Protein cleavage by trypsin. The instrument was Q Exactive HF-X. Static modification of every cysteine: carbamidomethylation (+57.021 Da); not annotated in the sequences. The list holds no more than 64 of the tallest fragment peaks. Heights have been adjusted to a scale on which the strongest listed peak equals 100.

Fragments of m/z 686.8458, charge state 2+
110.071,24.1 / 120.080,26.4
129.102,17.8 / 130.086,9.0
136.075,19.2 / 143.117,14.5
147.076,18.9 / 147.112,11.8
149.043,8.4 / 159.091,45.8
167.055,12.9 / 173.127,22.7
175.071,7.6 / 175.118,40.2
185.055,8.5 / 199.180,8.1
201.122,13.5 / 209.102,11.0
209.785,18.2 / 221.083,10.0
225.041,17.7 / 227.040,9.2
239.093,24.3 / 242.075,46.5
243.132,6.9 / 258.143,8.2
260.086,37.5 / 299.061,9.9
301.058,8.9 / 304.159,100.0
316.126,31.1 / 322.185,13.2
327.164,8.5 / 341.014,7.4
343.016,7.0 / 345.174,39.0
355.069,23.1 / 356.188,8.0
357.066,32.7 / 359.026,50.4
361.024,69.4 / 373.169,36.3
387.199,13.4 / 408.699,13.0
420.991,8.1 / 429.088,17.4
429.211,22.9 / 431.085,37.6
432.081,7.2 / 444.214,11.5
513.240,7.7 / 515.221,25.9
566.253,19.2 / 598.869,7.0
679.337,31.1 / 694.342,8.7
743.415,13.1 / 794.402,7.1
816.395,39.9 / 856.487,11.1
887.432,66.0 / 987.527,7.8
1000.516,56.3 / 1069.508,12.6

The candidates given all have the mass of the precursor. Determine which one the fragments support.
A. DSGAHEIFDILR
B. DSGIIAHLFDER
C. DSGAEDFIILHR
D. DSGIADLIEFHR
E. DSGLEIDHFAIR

B - DSGIIAHLFDER. b and y ions matched in the spectrum: 2 for A, 12 for B, 2 for C, 5 for D and 4 for E.

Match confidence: 99%
Peak labels: 175.118 is y1; 304.159 is y2; 566.253 is y4; 679.337 is y5; 816.395 is y6; 408.699 is y6(2+); 887.432 is y7; 444.214 is y7(2+); 1000.516 is y8; 260.086 is b3; 373.169 is b4; 694.342 is b7; 185.055 is b2-H2O; 242.075 is b3-H2O; 175.071 is a2; 345.174 is a4; 209.102 is internal AH; 258.143 is internal SGI; 322.185 is internal IAH; 513.240 is internal HLFD; 110.071 is imm. H; 120.080 is imm. F